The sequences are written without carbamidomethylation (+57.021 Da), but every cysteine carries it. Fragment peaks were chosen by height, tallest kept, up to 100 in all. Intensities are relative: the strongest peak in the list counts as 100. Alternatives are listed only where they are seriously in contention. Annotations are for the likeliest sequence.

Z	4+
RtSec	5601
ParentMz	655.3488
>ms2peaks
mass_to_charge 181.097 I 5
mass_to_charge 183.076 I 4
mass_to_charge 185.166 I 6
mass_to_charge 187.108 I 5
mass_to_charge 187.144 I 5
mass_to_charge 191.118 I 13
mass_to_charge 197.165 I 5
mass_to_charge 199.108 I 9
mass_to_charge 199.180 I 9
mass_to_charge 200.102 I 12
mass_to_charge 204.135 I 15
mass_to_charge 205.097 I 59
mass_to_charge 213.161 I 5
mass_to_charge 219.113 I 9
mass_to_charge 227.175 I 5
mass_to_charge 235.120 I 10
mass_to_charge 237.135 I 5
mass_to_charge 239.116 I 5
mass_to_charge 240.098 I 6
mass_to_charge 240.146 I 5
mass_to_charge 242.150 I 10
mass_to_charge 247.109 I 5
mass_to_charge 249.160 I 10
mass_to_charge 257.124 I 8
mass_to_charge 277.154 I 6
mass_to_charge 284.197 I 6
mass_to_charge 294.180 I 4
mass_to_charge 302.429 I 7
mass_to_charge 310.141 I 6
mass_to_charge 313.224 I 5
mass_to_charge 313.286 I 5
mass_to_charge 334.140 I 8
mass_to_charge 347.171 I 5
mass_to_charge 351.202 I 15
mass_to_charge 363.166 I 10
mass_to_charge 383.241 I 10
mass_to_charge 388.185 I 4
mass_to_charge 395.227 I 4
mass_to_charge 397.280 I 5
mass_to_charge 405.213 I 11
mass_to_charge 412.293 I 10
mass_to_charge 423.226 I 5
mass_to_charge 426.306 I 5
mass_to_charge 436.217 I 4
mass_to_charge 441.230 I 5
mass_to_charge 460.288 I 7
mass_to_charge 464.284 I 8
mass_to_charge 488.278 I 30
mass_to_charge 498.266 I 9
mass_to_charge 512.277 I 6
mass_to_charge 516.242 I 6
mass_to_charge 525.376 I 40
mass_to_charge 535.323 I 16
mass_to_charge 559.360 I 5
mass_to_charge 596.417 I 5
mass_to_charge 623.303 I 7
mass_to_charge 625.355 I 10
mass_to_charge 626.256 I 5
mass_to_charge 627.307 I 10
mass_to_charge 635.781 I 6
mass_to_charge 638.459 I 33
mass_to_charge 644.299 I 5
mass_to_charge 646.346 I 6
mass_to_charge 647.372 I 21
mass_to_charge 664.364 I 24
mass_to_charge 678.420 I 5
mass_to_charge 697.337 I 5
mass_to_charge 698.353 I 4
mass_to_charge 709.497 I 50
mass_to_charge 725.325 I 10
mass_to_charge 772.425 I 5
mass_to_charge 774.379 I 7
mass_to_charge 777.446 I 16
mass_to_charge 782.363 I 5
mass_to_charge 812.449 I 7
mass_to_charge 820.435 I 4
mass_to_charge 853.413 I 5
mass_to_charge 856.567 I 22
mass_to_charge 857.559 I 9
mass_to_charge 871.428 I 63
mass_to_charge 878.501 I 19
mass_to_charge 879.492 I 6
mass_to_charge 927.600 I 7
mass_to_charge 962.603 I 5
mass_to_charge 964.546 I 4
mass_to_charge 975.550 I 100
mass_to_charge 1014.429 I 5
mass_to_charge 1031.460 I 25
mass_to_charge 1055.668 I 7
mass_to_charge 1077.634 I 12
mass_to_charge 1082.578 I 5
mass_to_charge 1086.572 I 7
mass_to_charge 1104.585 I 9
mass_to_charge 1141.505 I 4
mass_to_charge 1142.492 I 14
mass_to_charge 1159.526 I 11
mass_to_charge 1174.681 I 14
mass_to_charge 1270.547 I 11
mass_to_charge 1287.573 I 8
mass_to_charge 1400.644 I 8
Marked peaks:
y3 +HVK	383.241
y4 +D	498.266
y5 +E	627.307
y6 +F	774.379
y7 +P	871.428
y7++	436.217
y8 +C	1031.460
y8++	516.242
y9 +Q	1159.526
y10 +Q	1287.573
y10++	644.299
y11 +L	1400.644
y12++ +Y	782.363
b3 +KAL	313.224
b4 +V	412.293
b5 +L	525.376
b6 +I	638.459
b7 +A	709.497
b8 +F	856.567
b9 +A	927.600
b10 +Q	1055.668
y7-H2O	853.413
y8-NH3	1014.429
y9-H2O	1141.505
y9-NH3	1142.492
y10-NH3	1270.547
y10-NH3++	635.781
internal-ALV	284.197
internal-FAQ	347.171
internal-AQY	363.166
internal-ALVL	397.280
internal-QYL	405.213
internal-PFEDH	626.256
internal-PFEDHV	725.325
Rank 1: KALVLIAFAQYLQQCPFEDHVK
Confidence: 99%
Mods: only the fixed ones
Matched intensity: 39%
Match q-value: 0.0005
Taxon: Homo sapiens
Measured neutral mass: 2617.366 Da
Peptide ends: one end was not made by the enzyme

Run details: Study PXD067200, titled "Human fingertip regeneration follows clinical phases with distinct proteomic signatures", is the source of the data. The material is from Homo sapiens. Conditions of this sample: material: wound fluid; clinical group: fingertip amputation wound; treatment: silicone finger cap. Proteins were subjected to digestion with trypsin. Instrument for these spectra: Q Exactive HF.